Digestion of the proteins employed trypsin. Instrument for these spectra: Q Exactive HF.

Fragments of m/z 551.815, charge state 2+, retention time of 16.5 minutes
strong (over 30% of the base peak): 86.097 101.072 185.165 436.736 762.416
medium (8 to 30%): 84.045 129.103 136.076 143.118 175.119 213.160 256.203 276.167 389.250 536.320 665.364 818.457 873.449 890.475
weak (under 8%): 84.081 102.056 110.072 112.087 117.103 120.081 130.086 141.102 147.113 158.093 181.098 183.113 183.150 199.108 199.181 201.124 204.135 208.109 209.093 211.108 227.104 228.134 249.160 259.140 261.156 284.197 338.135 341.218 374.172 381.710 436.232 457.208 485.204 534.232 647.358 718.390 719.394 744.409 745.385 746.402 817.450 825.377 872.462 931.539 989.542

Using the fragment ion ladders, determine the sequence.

The neutral mass is 1101.615 Da for the 2+ precursor at m/z 551.815.

The y-ion series, read from the C-terminus, with a start of 19.018 (water plus a proton):
y1 175.119: +156.101 = R
y2 276.167: +101.048 = T
y3 389.250: +113.083 = L/I
y4 536.320: +147.070 = F
y5 665.364: +129.044 = E
y6 762.416: +97.052 = P
y7 890.475: +128.059 = Q
y8 989.542: +99.067 = V
Difference between MH+ and the last y ion: 113.08 = L/I

b ladder, read from the N-terminal end, beginning with a proton (1.007):
b2 213.160: +212.153 = a gap, perhaps L/I + V
b3 341.218: +128.058 = Q

So the match is IVQPEFITR, and its mass works out to 1101.618 Da. The ladders do not distinguish L from I.

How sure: 0.99
Peak identities: 84.045: imm. E-H2O; 86.097: imm. L/I; 101.072: imm. Q; 102.056: imm. E; 112.087: imm. R-NH3; 120.081: imm. F; 158.093: y1-NH3; 175.119: y1; 185.165: a2; 199.108: int. PE-CO; 209.093: int. PE-H2O; 213.160: b2; 227.104: int. PE; 228.134: int. VQ; 259.140: y2-NH3; 276.167: y2; 341.218: b3; 374.172: int. PEF; 381.710: y6++; 389.250: y3; 436.736: y7-H2O++; 536.320: y4; 647.358: y5-H2O; 665.364: y5; 744.409: y6-H2O; 745.385: y6-NH3; 762.416: y6; 872.462: y7-H2O; 873.449: y7-NH3; 890.475: y7; 989.542: y8